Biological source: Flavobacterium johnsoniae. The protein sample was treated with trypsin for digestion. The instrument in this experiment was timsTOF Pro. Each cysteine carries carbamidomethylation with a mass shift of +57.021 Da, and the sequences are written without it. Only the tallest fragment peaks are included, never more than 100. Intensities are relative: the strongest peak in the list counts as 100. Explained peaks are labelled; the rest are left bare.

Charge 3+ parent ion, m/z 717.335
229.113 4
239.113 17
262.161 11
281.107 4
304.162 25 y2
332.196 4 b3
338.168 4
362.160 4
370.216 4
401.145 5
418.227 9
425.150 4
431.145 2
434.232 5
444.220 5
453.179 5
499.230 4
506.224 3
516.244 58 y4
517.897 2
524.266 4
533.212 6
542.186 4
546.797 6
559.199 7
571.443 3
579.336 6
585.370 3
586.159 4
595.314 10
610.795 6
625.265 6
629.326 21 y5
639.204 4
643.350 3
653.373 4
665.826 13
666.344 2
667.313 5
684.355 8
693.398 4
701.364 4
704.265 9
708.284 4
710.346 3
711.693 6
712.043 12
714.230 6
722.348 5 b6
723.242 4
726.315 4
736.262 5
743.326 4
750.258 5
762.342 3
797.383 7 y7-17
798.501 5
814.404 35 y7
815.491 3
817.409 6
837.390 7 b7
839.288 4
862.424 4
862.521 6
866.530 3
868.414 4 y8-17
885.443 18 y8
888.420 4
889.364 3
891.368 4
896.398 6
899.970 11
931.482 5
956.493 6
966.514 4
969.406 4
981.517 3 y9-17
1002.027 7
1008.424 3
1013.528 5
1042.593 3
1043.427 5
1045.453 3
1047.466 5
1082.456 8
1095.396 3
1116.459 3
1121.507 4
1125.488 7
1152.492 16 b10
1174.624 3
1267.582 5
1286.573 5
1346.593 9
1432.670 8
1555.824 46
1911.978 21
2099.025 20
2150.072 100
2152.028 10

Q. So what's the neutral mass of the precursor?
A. 2148.983 Da. Working: subtract the proton mass 1.00728 from the m/z, then multiply by 3.

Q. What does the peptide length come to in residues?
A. 19 amino acid residues.

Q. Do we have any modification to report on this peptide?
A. Negative.

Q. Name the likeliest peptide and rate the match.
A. LFAFDQDEDALANALPDER (very high)

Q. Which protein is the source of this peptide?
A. Ribosomal RNA small subunit methyltransferase H (rsmH, A5FIX6), residues 52 to 70.

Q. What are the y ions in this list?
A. y2, y4, y5, y7 and y8.